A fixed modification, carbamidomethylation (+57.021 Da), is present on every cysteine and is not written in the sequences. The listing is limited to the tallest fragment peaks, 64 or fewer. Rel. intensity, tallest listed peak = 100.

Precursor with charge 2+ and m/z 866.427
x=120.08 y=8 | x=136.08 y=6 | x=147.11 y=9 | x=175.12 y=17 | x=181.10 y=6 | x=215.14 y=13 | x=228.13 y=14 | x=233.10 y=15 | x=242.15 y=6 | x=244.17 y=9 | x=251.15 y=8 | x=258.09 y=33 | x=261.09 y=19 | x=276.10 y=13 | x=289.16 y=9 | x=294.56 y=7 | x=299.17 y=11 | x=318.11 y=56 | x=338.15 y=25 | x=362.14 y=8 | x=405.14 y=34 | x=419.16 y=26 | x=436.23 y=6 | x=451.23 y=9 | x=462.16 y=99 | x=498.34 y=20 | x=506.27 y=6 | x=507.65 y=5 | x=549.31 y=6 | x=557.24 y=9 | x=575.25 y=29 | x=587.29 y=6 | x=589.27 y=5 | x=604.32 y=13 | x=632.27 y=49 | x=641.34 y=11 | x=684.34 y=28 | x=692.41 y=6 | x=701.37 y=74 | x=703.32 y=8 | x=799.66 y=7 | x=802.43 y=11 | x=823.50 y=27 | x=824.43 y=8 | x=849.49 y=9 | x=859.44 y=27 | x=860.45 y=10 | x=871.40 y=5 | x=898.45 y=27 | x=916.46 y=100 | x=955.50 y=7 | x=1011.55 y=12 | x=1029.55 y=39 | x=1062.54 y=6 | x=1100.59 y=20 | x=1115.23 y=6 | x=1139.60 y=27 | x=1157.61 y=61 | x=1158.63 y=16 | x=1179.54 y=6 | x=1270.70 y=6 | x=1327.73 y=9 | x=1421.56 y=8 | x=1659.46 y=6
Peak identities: 175.12 -> y1 +R, 289.16 -> y2 +N, 436.23 -> y3 +F, 604.32 -> y5 +PA, 701.37 -> y6 +P, 802.43 -> y7 +T, 859.44 -> y8 +G, 916.46 -> y9 +G, 1029.55 -> y10 +I, 1100.59 -> y11 +A, 1157.61 -> y12 +G, 1270.70 -> y13 +I, 276.10 -> b2 +[Carbamyl]-TM, 405.14 -> b3 +E, 462.16 -> b4 +G, 575.25 -> b5 +I, 632.27 -> b6 +G, 703.32 -> b7 +A, 587.29 -> y5-NH3, 684.34 -> y6-NH3, 898.45 -> y9-H2O, 1011.55 -> y10-H2O, 506.27 -> y10-H2O++, 1139.60 -> y12-H2O, 258.09 -> b2-H2O, 557.24 -> b5-H2O, 228.13 -> GIG internal, 233.10 -> ME-CO internal, 242.15 -> IGA internal, 261.09 -> ME internal, 299.17 -> GIGA internal, 318.11 -> MEG internal, 120.08 -> immonium F
Proposed peptide: [Carbamyl]-TMEGIGAIGGTPPAFNR (confidence 99%)
Calculated monoisotopic mass: 1730.8410 Da | Intensity explained: 74% | Order taken from the database: T1-M2, P13-A14

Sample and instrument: Biological source: Homo sapiens. The sample: clinical group: histologically normal; time: adult; material: monocytes; extract: basic reversed-phase peptide fractionation; method: basic reversed-phase fractionation, LTQ Orbitrap Elite; fraction: 26. Peptide fragmentation: HCD.